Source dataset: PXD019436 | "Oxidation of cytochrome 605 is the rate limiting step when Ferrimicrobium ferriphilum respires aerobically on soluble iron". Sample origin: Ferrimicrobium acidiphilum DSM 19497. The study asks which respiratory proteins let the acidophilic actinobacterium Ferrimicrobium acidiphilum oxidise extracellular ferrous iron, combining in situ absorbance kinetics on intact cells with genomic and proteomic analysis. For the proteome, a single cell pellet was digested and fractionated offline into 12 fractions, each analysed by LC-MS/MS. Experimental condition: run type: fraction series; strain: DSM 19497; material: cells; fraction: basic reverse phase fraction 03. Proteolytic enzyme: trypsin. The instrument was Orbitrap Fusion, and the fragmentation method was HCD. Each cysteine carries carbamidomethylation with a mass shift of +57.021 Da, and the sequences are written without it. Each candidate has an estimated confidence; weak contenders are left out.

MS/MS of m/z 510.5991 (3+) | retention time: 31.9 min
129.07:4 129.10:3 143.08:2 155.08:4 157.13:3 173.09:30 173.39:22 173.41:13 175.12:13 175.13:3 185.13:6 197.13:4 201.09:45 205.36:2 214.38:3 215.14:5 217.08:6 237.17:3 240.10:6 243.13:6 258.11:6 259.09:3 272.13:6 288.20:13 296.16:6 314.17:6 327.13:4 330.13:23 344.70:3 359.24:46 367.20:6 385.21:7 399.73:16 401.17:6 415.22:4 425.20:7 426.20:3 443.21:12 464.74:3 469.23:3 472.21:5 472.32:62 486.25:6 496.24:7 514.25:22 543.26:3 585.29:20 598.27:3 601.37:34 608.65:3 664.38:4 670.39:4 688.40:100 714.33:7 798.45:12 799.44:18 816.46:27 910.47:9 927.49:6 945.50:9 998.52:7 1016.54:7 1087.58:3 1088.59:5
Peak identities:
- internal AA, 143.08
- internal LA-CO, 157.13
- a2, 173.09
- y1, 175.12
- internal LA, 185.13
- b2, 201.09
- internal EL-CO, 215.14
- internal SE, 217.08
- internal EQ-H2O, 240.10
- internal EL, 243.13
- internal EQ, 258.11
- internal EE, 259.09
- internal AAE, 272.13
- y2, 288.20
- internal ELA-H2O, 296.16
- internal ELA, 314.17
- b3, 330.13
- y6^2, 344.70
- y3, 359.24
- internal ELAA, 385.21
- y7-H2O^2, 399.73
- a4, 415.22
- b4-H2O, 425.20
- b4, 443.21
- y8-NH3^2, 464.74
- y4, 472.32
- a5, 486.25
- b5-H2O, 496.24
- b5, 514.25
- b6, 585.29
- y5, 601.37
- y6-H2O, 670.39
- y6, 688.40
- b7, 714.33
- y7-H2O, 798.45
- y7-NH3, 799.44
- y7, 816.46
- y8-H2O, 927.49
- y8, 945.50
- y9-H2O, 998.52
- y9, 1016.54
- y10, 1087.58
Peptide: AEELAAEQSELALR
Certainty: 99%
Mods: none
Chemical formula: C64H108N18O25
Error: +1.4 ppm
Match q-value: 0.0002
Protein match: Putative zinc ribbon domain protein (FEAC_15470, A0A0D8FU14)
Measured neutral mass: 1528.775 Da
Residues the ladder does not order: A1-E2